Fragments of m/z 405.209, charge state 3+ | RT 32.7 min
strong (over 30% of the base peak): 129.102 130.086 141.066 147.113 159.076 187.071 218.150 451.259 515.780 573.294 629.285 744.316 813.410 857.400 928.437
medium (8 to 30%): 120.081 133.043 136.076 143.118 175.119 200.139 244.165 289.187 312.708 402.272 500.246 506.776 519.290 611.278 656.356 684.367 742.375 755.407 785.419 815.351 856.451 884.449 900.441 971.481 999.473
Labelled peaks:
mz,ion
133.043,immonium C(cam)
143.118,a2
175.119,y1
519.290,y5
656.356,y6
Candidate peptides:
  GLC(cam)GGIHSGLSR	fair

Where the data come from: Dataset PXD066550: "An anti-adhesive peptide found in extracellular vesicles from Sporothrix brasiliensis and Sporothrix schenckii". The origin of the sample is Sporothrix sp. Protease: trypsin. MS/MS on Orbitrap Exploris 480, fragmentation by HCD.